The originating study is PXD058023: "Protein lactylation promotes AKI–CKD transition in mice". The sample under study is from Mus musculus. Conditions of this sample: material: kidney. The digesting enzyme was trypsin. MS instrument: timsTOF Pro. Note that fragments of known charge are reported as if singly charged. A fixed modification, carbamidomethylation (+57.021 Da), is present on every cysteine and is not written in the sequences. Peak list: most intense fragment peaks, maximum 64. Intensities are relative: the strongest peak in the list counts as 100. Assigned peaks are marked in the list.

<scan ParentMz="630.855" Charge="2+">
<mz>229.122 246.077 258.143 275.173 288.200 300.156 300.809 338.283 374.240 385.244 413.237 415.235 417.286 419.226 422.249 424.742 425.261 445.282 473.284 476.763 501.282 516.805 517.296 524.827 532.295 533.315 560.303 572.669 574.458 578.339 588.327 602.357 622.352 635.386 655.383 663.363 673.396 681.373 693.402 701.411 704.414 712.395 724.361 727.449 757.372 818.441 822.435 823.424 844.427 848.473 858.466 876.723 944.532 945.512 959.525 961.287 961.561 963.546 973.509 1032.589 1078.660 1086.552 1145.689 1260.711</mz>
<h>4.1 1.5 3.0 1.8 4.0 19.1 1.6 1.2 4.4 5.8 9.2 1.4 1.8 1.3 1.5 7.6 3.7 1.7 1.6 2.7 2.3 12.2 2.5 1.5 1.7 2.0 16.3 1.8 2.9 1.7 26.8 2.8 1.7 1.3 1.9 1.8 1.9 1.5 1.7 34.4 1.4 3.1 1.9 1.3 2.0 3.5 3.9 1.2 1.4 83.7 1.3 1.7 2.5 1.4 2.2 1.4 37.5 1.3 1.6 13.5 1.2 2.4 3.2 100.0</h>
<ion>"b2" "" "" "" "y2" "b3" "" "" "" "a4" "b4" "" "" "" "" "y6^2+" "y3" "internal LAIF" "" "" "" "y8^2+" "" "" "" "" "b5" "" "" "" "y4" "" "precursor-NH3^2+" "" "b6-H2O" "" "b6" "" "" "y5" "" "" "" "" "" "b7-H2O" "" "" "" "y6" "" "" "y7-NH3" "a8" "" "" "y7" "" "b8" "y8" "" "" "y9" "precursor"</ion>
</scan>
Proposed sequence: DLAIFLYHLR
How sure: very high, 99%
Competing matches: none
Modifications: none | Calculated monoisotopic mass: 1259.7026 Da | Bonds covered: 8 of 9 | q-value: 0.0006 | Protein match: Solute carrier family 12 member 4 (Slc12a4, Q9JIS8) | Protein positions: 894-903 | Species: Mus musculus | Measured neutral mass: 1259.695 Da | Stretches of unproven order: L9-R10